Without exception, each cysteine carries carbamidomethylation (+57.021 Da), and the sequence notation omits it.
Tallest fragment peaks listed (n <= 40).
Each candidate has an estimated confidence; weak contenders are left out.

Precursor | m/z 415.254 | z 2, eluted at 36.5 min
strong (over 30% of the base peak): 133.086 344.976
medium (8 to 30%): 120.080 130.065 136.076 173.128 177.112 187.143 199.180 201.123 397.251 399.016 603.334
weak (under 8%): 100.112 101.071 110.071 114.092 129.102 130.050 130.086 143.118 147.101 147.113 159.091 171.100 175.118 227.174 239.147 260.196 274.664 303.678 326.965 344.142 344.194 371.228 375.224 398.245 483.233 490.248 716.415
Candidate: LLLDDLK
Assignment confidence: 0.55
Not ruled out: LLIDDLK [0.30]
Neutral mass: 828.493 Da
Peak identities, taking the likeliest candidate: y1-18 129.102; y1-17 130.086; y1 147.113; a2 199.180; b2 227.174; y2 260.196; y3 375.224; y4 490.248; y5 603.334; y6 716.415

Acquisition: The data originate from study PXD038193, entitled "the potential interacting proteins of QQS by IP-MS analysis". This sample is of Arabidopsis thaliana origin. Recorded for this sample: material: anthers; time: flower stage 12-15; genotype: wild type; extract: anti-GFP immunoprecipitation. The digest was prepared with trypsin. For these measurements the instrument was LTQ and fragmentation was done by HCD.